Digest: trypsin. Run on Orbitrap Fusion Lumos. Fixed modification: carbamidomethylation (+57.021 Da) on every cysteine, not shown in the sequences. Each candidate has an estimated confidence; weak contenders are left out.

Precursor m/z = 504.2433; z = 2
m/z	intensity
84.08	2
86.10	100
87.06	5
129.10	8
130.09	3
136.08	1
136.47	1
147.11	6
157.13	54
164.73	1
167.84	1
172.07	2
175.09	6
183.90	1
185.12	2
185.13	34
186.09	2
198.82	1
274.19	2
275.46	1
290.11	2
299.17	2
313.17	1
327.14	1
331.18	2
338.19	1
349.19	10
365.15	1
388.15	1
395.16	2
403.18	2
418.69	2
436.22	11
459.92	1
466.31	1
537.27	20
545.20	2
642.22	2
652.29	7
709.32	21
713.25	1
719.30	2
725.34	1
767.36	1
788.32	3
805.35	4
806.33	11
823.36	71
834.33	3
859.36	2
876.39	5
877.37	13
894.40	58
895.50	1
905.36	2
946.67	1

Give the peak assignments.
147.11,y1
349.19,y2
436.22,y3
537.27,y4
652.29,y5
709.32,y6
823.36,y7
894.40,y8
185.13,b2
299.17,b3
129.10,y1-H2O
130.09,y1-NH3
331.18,y2-H2O
805.35,y7-H2O
806.33,y7-NH3
403.18,y7-H2O^2
876.39,y8-H2O
877.37,y8-NH3
338.19,b4-H2O
157.13,a2
172.07,int(NG)
186.09,int(AN)
290.11,int(SW[Oxidation])
388.15,int(NGDT)
84.08,immonium K-NH3
86.10,immonium L/I
87.06,immonium N

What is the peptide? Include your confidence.
IANGDTSW[Oxidation]K (90%)

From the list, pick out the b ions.
b2 and b3.

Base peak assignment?
Identity of m/z 86.10: immonium L/I - the immonium ion of leucine or isoleucine.